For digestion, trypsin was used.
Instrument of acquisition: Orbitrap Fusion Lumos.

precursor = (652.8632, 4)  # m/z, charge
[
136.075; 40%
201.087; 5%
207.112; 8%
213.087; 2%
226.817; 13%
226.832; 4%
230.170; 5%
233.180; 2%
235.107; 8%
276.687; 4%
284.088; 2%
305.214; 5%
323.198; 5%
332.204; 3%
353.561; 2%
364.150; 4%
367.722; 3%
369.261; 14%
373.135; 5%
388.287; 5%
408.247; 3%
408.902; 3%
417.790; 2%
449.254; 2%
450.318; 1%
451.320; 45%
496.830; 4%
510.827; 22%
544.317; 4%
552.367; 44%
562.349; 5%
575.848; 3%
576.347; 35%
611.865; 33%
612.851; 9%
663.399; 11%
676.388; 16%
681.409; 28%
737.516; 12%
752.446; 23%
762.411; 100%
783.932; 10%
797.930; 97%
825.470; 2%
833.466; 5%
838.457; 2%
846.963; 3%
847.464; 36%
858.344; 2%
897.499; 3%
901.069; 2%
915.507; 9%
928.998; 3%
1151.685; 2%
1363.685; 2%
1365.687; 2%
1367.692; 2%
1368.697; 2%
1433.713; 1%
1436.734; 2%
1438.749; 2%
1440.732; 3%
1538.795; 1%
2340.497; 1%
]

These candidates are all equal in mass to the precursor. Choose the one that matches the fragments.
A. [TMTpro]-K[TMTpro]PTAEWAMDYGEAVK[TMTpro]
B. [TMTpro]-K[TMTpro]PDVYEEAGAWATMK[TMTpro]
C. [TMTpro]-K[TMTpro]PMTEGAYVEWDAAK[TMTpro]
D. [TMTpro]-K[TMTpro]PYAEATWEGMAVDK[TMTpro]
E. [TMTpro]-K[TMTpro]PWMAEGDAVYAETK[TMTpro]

E, that is, [TMTpro]-K[TMTpro]PWMAEGDAVYAETK[TMTpro]. b and y ions matched to peaks: 4 for A, 4 for B, 4 for C, 4 for D and 18 for E.

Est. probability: 0.99
What each peak is: imm Y 136.075; int(AE) 201.087; int(YA-CO) 207.112; int(YA) 235.107; y2^2 276.687; cleaved tag 305.214; y3-H2O^2 332.204; int(YAE) 364.150; y4-H2O^2 367.722; b1^2 369.261; int(AEGD) 373.135; b2^2 417.790; y5-H2O^2 449.254; y1 451.320; b3^2 510.827; y2 552.367; b4^2 576.347; b5^2 611.865; y3-H2O 663.399; b6^2 676.388; y3 681.409; b1 737.516; y4 752.446; b8^2 762.411; b9^2 797.930; b10-H2O^2 838.457; b10^2 847.464; y5-H2O 897.499; y5 915.507; b11^2 928.998; b4 1151.685; y10-H2O 1368.697